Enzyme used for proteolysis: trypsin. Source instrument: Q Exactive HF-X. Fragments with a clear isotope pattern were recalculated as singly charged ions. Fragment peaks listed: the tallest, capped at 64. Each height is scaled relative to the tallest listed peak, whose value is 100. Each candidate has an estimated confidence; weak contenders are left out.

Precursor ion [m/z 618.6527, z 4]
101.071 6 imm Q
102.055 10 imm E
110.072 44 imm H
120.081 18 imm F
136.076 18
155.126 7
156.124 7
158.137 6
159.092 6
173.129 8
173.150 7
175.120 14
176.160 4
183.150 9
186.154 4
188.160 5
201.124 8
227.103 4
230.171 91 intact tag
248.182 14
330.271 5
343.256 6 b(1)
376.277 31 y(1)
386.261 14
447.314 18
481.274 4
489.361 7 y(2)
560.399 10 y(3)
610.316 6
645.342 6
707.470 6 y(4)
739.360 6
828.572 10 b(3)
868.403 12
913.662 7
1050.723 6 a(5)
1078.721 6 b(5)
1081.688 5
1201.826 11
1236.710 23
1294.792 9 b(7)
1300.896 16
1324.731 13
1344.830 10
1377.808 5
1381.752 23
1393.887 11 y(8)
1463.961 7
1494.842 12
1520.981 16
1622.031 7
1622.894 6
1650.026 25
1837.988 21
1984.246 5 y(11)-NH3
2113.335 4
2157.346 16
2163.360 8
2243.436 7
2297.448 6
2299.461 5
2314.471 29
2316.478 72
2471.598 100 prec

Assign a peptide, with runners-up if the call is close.
1. [TMT6plex]-LQK[TMT6plex]LHSEIK[TMT6plex]FALK[TMT6plex] (0.99)